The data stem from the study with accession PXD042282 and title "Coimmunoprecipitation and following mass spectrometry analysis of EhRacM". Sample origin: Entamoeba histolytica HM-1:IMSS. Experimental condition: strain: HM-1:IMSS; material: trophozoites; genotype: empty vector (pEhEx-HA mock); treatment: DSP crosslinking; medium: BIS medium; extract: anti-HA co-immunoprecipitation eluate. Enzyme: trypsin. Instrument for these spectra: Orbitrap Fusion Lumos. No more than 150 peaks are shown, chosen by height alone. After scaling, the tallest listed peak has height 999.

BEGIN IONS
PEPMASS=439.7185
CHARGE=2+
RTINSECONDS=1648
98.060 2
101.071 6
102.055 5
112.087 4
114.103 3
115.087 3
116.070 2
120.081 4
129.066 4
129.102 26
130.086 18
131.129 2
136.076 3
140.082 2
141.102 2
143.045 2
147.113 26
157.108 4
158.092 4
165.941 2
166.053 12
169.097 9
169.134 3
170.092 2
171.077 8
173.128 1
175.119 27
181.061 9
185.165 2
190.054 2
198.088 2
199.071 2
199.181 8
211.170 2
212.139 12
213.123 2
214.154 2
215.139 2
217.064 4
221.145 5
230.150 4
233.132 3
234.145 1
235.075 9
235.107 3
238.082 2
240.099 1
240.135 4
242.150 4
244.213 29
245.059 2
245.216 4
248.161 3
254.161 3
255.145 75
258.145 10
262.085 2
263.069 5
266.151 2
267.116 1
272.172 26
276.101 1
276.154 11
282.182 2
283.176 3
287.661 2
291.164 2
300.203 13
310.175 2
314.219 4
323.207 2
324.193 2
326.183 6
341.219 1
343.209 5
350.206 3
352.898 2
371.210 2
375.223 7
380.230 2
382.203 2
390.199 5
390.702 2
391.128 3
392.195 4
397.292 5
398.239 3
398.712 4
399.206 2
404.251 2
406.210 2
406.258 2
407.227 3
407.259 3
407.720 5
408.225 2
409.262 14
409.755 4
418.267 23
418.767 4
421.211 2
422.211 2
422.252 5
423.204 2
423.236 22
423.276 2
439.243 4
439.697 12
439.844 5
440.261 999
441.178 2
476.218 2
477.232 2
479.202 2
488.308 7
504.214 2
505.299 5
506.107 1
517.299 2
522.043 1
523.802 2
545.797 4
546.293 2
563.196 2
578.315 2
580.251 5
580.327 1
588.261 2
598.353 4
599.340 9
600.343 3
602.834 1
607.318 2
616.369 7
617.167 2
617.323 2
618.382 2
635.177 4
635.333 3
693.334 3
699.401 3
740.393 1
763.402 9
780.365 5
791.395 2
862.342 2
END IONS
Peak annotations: Q immonium (101.07), E immonium (102.06), y1-18 (129.10), y1-17 (130.09), y1 (147.11), b2-64 (199.07), a2 (235.08), b2-18 (245.06), y2-18 (258.15), b2 (263.07), y2 (276.15), y6-64^2+ (350.21), y3 (375.22), y6^2+ (382.20), b3 (391.13), prec-64^2+ (407.72), prec-64^2+ iso1 (408.23), a4 (476.22), y4 (488.31), b4 (504.21), y5-18 (598.35), y5-17 (599.34), y5-17 iso1 (600.34), y5 (616.37), y6-64 (699.40), y6 (763.40)
Candidate: N[+0.9840]M[+15.9949]QLVEK, probability 0.99
PTMs: deamidation on N1 and oxidation on M2
Monoisotopic mass: 877.4215 Da
Matched intensity: 11%
Cleavages seen: 6 of 6
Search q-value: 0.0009
Order taken from the database: none